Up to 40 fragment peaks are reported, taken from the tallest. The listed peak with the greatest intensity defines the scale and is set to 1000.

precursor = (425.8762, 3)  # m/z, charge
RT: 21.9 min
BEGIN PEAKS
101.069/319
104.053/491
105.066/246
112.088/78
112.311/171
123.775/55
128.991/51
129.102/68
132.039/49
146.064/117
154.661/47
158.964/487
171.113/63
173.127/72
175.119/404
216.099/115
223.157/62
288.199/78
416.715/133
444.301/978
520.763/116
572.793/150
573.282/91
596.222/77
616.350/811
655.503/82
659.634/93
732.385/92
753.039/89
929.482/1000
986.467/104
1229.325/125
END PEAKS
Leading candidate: MSQPTDGDIRR
How sure: 99%
Mods: none | Calculated monoisotopic mass: 1274.6037 Da | Matched intensity: 66% | Backbone bonds with an ion: 6 of 10 | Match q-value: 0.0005 | From protein: Basic membrane protein (TPE_2259, S6A1J5) | Measured neutral mass: 1274.607 Da | Order not fixed by the main ion series: S2-Q3, T5-D6, G7-D8, I9-R10
Labelled peaks:
175.12: y_1
444.30: y_3
616.35: y_5
416.72: y_7(2+)
929.48: y_8
572.79: y_10(2+)
520.76: y_9-17(2+)
216.10: int(SQ)
101.07: immonium Q
104.05: immonium M
112.09: immonium R-17

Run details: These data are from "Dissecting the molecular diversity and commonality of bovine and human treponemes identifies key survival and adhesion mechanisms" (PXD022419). Proteolysis was carried out with trypsin. Acquired on Q Exactive.